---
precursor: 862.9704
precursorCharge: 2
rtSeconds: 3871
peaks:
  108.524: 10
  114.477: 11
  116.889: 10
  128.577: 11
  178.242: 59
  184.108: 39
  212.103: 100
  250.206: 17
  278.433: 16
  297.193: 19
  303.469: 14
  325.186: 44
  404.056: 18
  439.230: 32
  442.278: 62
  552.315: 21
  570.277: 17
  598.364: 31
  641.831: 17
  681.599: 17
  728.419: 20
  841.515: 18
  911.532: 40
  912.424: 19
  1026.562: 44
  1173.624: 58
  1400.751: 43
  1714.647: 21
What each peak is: 184.108 (a2); 212.103 (b2); 297.193 (a3); 325.186 (b3); 439.230 (b4); 442.278 (y4); 552.315 (b5); 598.364 (y6); 911.532 (y9); 1026.562 (y10); 1173.624 (y11); 1400.751 (y13)
Top hit: [Delta:H(2)C(2)]-NALNLFDALEGVPGIR (0.85)
Modifications: an acetaldehyde adduct on the N-terminus | Precursor mass error: +0.3 ppm | Bonds covered: 8 of 15 | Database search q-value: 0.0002 | Precursor neutral mass: 1723.926 Da

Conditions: Sampled organism(s): Prevotella intermedia ATCC 25611 = DSM 20706. Peptides were generated by digestion with trypsin. Mass spectrometer used: Orbitrap Fusion Lumos.